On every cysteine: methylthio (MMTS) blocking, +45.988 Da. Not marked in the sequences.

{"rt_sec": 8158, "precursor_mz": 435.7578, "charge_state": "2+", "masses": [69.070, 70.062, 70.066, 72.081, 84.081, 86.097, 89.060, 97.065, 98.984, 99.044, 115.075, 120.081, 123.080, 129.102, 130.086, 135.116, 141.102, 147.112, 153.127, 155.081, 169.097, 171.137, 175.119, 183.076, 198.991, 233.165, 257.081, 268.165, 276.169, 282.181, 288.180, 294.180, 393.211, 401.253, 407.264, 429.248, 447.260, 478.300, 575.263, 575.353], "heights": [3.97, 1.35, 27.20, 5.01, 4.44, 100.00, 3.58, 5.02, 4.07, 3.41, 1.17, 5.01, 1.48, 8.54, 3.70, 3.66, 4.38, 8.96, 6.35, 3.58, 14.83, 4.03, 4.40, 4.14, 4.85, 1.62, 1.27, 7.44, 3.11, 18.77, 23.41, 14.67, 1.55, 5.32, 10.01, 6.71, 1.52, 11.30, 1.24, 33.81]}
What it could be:
1. [-17.0265]-QAIPALFK (99%)
Formula: C43H67N9O10; Calculated mass: 869.5011 Da; Mass error: -0.0 ppm; Share of listed intensity explained: 83%; Backbone bonds with an ion: 6 of 7; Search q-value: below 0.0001; Source protein: Alanine/arginine aminopeptidase (AAP1, P37898); Residues: 677-684
Assignments:
70.07  immonium P
84.08  immonium K-NH3
86.10  immonium L/I
120.08  immonium F
129.10  y1-H2O
130.09  y1-NH3
141.10  int. PA-CO
147.11  y1
155.08  a2
169.10  int. PA
183.08  b2
268.17  a3
276.17  y2-H2O
282.18  int. AIP
288.18  y5 2+
294.18  y2
393.21  b4
407.26  y3
429.25  int. PALF
478.30  y4
575.35  y5

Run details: Species: Saccharomyces cerevisiae. The proteins underwent trypsin digestion. Acquisition instrument: Q Exactive.